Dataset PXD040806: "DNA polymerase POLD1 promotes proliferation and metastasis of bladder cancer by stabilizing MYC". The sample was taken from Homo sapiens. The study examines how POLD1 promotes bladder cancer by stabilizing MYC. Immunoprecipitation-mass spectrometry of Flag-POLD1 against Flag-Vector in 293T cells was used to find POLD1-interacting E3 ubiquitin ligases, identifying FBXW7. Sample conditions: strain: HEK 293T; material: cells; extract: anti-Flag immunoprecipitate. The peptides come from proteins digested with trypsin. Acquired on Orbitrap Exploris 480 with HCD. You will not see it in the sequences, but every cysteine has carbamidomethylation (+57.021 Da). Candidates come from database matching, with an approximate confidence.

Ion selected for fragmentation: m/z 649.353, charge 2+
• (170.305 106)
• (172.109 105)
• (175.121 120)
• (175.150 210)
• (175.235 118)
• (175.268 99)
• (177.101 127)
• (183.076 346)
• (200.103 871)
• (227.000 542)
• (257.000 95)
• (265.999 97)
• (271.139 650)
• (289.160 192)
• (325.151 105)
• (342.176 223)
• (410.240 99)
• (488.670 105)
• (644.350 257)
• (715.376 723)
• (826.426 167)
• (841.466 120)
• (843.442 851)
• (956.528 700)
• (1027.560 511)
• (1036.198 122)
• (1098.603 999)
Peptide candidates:
1. AQAALQAQQVNR 0.99
Elemental formula: C53H92N20O18 | Calculated mass: 1296.6898 Da | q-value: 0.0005 | Protein match: Transcription initiation factor TFIID subunit 6 (TAF6, P49848) | Residues: 468-479 | Observed mass: 1296.691 Da | Stretches of unproven order: A1-Q2, Q8-V10
Interpreted peaks: y_1 175.121, y_2 289.160, y_5 644.350, y_6 715.376, y_7 843.442, y_8 956.528, y_9 1027.560, y_10 1098.603, b_2 200.103, b_3 271.139, b_4 342.176, y_7-NH3 826.426, b_2-NH3 183.076, b_4-NH3 325.151, a_2 172.109